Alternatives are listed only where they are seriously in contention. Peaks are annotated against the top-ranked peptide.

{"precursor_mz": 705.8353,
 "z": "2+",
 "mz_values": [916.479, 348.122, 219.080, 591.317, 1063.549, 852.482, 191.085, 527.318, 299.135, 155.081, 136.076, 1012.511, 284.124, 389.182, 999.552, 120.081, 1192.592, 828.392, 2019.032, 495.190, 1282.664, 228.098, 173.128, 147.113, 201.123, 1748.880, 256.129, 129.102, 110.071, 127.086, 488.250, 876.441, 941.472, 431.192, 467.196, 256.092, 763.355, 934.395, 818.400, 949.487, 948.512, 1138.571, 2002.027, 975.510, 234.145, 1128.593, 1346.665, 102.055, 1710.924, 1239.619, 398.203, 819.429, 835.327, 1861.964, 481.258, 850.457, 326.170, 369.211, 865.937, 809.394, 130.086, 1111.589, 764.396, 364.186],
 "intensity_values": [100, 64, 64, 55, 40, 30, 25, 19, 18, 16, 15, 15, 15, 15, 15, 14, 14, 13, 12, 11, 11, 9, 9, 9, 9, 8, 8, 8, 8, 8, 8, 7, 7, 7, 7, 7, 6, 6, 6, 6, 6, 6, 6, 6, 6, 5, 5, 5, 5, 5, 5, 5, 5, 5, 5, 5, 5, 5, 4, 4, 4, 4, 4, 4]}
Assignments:
| m/z | ion |
|---|---|
| 147.113 | y1 +K |
| 234.145 | y2 +S |
| 591.317 | y5 +PM[+15.9949]L |
| 819.429 | y7 +LD |
| 916.479 | y8 +P |
| 1063.549 | y9 +F |
| 1192.592 | y10 +E |
| 219.080 | b2 +M[+15.9949]A |
| 348.122 | b3 +E |
| 495.190 | b4 +F |
| 129.102 | y1-H2O |
| 130.086 | y1-NH3 |
| 527.318 | y5-CH4SO |
| 852.482 | y8-CH4SO |
| 999.552 | y9-CH4SO |
| 1128.593 | y10-CH4SO |
| 155.081 | b2-CH4SO |
| 284.124 | b3-CH4SO |
| 431.192 | b4-CH4SO |
| 191.085 | a2 |
| 467.196 | a4 |
| 173.128 | LS-CO internal |
| 201.123 | LS internal |
| 326.170 | PLD internal |
| 102.055 | E immonium |
| 120.081 | F immonium |
Top hit: M[+15.9949]AEFPLDPM[+15.9949]LSK (secure)
Modifications: oxidation on M1 and oxidation on M9
Theoretical neutral mass: 1409.6571 Da
Bonds covered: 7 of 11
Neutral mass: 1409.656 Da
Residues the ladder does not order: M1-A2, L6-D7, P8-L10

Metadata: Source organism: Nicotiana benthamiana. Sample details: material: leaf nuclear fractions and isolated Cajal bodies; extract: fluorescence-activated sorted nuclei and particles, crosslink reversed; method: label-free, Orbitrap Exploris 480, top20 HCD; pooled peak list. The protease used was trypsin. Processing: isotope clusters collapsed and converted to charge 1; other peaks left as measured.